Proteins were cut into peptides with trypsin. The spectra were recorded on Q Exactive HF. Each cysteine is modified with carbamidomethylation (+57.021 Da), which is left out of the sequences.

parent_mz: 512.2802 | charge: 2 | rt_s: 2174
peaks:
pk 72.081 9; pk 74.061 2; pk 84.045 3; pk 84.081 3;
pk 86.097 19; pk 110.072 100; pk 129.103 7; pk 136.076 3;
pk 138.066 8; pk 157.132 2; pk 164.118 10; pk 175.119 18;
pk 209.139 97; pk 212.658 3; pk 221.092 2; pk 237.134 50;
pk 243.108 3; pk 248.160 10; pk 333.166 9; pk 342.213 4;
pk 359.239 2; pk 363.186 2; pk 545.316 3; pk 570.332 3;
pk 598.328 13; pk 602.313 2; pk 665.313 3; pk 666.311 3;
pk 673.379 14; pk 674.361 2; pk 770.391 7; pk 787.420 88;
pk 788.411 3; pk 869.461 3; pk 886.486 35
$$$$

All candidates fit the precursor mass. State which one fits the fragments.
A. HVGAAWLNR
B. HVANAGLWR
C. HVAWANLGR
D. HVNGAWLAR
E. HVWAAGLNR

The answer is D.

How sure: 0.99
Annotated peaks:
ion	m/z
imm. V	72.081
imm. L/I	86.097
imm. H	110.072
y_1	175.119
a_2	209.139
b_2	237.134
NGA internal	243.108
b_6++	333.166
y_3-NH3	342.213
y_3	359.239
y_4	545.316
b_6	665.313
y_6	673.379
y_7-NH3	770.391
y_7	787.420
y_8-NH3	869.461
y_8	886.486